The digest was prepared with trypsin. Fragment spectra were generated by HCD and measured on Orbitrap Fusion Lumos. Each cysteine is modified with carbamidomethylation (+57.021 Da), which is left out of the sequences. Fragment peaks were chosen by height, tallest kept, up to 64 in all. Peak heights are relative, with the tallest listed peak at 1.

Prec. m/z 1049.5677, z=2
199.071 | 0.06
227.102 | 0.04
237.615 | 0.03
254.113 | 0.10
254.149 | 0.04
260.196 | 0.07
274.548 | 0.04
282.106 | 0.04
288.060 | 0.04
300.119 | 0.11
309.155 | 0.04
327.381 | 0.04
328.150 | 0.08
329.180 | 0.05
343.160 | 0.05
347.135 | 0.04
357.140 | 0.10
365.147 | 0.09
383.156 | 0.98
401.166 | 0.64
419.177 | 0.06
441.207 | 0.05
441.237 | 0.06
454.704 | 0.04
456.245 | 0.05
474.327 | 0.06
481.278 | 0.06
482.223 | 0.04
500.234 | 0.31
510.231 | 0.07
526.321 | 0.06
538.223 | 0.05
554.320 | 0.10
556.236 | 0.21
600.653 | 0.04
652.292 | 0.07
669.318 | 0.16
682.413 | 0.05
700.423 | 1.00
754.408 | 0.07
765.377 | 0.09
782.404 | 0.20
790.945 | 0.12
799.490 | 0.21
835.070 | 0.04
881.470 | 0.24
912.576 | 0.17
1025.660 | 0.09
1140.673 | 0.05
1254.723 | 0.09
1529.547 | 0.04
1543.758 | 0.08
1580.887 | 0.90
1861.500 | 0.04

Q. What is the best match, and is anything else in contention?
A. (+42.01)-SSTTVPTQNDILVPETLLK
Confidence: very high, 99%

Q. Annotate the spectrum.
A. {"260.20": "y2", "474.33": "y4", "700.42": "y6", "799.49": "y7", "912.58": "y8", "1025.66": "y9", "1140.67": "y10", "1254.72": "y11", "1580.89": "y14", "790.95": "y14²⁺", "419.18": "b4", "682.41": "y6-H2O", "199.07": "b2-H2O", "300.12": "b3-H2O", "401.17": "b4-H2O", "500.23": "b5-H2O", "227.10": "internal PE", "328.15": "internal PET", "343.16": "internal NDI", "441.21": "internal PTQN", "441.24": "internal PETL", "456.25": "internal NDIL", "554.32": "internal PETLL", "556.24": "internal PTQND", "669.32": "internal PTQNDI"}

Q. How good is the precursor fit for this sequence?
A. m/z calculated: 1049.5675. Resulting error: +0.2 ppm.